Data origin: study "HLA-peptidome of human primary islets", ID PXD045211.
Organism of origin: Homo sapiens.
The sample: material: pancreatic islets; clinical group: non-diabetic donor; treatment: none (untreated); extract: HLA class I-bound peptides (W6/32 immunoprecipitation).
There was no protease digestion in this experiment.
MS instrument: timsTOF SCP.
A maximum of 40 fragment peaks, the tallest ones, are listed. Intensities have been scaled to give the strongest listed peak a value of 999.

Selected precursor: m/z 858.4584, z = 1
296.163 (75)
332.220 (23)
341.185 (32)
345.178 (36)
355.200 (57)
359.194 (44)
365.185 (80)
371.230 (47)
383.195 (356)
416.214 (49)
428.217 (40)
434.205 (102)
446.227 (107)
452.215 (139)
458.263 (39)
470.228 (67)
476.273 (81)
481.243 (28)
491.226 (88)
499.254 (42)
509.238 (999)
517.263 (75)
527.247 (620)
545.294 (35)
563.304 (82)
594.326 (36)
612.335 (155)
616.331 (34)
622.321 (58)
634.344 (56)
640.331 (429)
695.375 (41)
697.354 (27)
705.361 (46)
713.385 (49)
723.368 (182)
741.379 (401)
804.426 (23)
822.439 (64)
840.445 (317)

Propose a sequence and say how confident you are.
#1 [Gln->pyro-Glu]-QIASSGLTV: secure, 99%

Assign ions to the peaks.
296.16  b3
332.22  y3
345.18  int. SSGL
355.20  a4
359.19  int. IASS
365.19  b4-H2O
371.23  y4-H2O
383.20  b4
452.22  b5-H2O
458.26  y5-H2O
470.23  b5
476.27  y5
499.25  a6
509.24  b6-H2O
527.25  b6
545.29  y6-H2O
563.30  y6
612.34  a7
616.33  y7-H2O
622.32  b7-H2O
634.34  y7
640.33  b7
713.39  a8
723.37  b8-H2O
741.38  b8
840.45  parent-H2O

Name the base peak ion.
m/z 509.238, ion b6-H2O, the first 6 residues (QIASSG), charge 1+ after loss of water.